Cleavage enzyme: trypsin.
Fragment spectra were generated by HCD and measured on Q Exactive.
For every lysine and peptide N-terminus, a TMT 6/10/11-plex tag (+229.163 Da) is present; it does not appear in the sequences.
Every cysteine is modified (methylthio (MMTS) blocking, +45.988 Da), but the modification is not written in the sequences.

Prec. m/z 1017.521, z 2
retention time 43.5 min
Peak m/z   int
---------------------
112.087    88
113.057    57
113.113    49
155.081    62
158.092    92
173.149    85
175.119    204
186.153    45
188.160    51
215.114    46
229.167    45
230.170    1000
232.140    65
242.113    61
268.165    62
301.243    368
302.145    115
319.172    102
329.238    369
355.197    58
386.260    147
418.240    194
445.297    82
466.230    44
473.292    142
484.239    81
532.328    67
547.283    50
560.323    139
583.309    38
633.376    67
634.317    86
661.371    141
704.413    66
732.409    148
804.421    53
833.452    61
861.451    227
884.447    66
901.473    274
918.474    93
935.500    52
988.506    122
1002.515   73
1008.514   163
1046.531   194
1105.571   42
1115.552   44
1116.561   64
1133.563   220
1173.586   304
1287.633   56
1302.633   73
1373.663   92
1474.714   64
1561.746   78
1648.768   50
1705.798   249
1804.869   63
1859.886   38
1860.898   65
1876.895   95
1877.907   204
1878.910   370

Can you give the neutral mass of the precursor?
The calculation (m/z − 1.00728) × 2 returns 2033.027 Da.

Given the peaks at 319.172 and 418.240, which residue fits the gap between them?
The gap amounts to 99.068; the matching residue is valine (V) at residue mass 99.068.

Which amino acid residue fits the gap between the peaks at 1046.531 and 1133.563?
The residue mass of serine (S) is 87.032, which matches the gap of 87.032.

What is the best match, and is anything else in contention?
VGSSTAEGQSPGLSEVSGR
Est. probability: 0.99

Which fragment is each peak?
[(175.12, "y1"), (232.14, "y2"), (319.17, "y3"), (418.24, "y4"), (547.28, "y5"), (634.32, "y6"), (804.42, "y8"), (901.47, "y9"), (988.51, "y10"), (1116.56, "y11"), (1173.59, "y12"), (1302.63, "y13"), (1373.66, "y14"), (1474.71, "y15"), (1561.75, "y16"), (1648.77, "y17"), (1705.80, "y18"), (329.24, "b1"), (386.26, "b2"), (473.29, "b3"), (560.32, "b4"), (661.37, "b5"), (732.41, "b6"), (861.45, "b7"), (918.47, "b8"), (1046.53, "b9"), (1133.56, "b10"), (1287.63, "b12"), (158.09, "y1-NH3"), (215.11, "y2-NH3"), (302.15, "y3-NH3"), (884.45, "y9-NH3"), (1115.55, "b10-H2O"), (301.24, "a1"), (445.30, "a3"), (532.33, "a4"), (633.38, "a5"), (704.41, "a6"), (833.45, "a7"), (1105.57, "a10"), (1008.51, "prec-H2O++"), (155.08, "int(PG)"), (242.11, "int(SPG)"), (268.17, "int(PGL)"), (355.20, "int(SPGL)"), (484.24, "int(PGLSE)"), (583.31, "int(PGLSEV)"), (112.09, "imm(R-NH3)"), (230.17, "whole tag")]